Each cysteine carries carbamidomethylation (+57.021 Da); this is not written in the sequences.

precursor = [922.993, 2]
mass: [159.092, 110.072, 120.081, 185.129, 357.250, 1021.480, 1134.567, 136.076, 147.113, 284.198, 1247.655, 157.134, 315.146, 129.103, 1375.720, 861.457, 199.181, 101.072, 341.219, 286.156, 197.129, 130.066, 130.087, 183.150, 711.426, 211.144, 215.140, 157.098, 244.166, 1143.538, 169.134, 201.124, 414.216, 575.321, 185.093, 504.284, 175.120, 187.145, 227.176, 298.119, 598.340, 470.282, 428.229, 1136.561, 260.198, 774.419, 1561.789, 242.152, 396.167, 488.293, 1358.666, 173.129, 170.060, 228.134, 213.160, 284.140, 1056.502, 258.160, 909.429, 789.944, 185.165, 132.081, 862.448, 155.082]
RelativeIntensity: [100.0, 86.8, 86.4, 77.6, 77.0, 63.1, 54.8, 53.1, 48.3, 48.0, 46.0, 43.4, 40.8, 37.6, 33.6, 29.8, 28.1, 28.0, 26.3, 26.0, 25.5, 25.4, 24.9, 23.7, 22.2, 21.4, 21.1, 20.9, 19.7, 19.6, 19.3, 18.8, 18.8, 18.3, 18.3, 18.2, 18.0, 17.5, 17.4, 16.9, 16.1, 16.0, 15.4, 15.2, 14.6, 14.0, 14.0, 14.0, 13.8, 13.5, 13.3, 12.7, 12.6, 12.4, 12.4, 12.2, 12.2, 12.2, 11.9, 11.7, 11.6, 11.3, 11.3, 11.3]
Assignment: AIVWQLLCSAQSMPIK
Certainty: 0.99
Chemical formula: C83H137N21O22S2
Calculated monoisotopic mass: 1843.9688 Da
Intensity explained: 62%
Cleavages seen: 13 of 15
From protein: Ecotropic viral integration site 5 protein homolog (EVI5, O60447)
Location: 170-185
Taxon: Homo sapiens
Observed mass: 1843.971 Da
Assignments: immonium Q (101.072) | y1-18 (129.103) | y1-17 (130.087) | y1 (147.113) | a2 (157.134) | immonium W (159.092) | int(PI-28) (183.150) | b2 (185.129) | int(IV-28) (185.165) | int(LL-28) (199.181) | int(PI) (211.144) | int(IV) (213.160) | int(LL) (227.176) | int(QL) (242.152) | int(VW-28) (258.160) | y2 (260.198) | b3 (284.198) | int(VW) (286.156) | int(WQ) (315.146) | y3 (357.250) | int(VWQ) (414.216) | int(WQL) (428.229) | b4 (470.282) | y4 (488.293) | y5 (575.321) | b5 (598.340) | b6 (711.426) | y7 (774.419) | y8 (861.457) | y9 (1021.480) | y10 (1134.567) | y11 (1247.655) | y12-17 (1358.666) | y12 (1375.720) | y13 (1561.789)

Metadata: Material from Homo sapiens was analysed. Experimental condition: material: cells; extract: HLA class I bound peptides (immunoprecipitation); fraction: SCX fraction 3. Peptides were fragmented with HCD.